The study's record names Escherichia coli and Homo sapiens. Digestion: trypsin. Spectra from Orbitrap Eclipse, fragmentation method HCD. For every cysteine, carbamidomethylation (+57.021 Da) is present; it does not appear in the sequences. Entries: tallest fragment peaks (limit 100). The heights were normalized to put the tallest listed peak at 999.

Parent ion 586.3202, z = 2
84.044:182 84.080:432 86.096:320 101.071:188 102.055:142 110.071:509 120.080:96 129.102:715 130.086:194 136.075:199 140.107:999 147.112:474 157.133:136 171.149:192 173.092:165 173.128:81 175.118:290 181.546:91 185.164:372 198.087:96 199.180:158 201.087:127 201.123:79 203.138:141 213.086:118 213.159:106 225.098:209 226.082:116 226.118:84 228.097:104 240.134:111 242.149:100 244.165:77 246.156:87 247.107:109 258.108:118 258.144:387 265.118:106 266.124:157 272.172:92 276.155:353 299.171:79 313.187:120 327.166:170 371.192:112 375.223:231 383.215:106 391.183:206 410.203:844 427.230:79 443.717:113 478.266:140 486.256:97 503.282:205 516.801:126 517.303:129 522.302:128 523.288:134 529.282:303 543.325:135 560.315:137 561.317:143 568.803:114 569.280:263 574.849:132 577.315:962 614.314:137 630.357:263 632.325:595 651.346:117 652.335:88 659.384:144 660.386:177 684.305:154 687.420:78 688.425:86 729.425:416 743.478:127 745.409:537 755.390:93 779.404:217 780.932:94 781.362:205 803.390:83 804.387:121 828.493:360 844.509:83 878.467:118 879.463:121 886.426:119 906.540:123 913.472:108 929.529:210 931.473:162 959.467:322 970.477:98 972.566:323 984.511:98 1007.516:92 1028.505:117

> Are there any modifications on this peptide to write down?
Yes, the peptide bears propionylation on K3.

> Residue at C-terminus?
Lysine (K).

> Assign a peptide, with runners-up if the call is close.
1. QNK[Propionyl]LEQVEK, probability 0.90

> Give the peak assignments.
y1 at 147.112; y2 at 276.155; y3 at 375.223; y4 at 503.282; y5 at 632.325; y6 at 745.409; y7 at 929.529; b3 at 427.230; y1-18 at 129.102; y1-17 at 130.086; y2-18 at 258.144; y4-17 at 486.256; y5-18 at 614.314; b2-18 at 225.098; b2-17 at 226.082; b3-17 at 410.203; b4-18 at 522.302; b4-17 at 523.288; b5-18 at 651.346; b5-17 at 652.335; b6-18 at 779.404; b7-18 at 878.467; b7-17 at 879.463; b8-18 at 1007.516; a1 at 101.071; precursor-18^2 at 577.315; int LEQ at 371.192; imm. E-18 at 84.044; imm. K-17 at 84.080; imm. L/I at 86.096; imm. E at 102.055

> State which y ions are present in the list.
y1, y2, y3, y4, y5, y6 and y7.

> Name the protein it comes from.
ATP synthase peripheral stalk subunit OSCP, mitochondrial (ATP5PO, P48047, Homo sapiens), residues 52 to 60.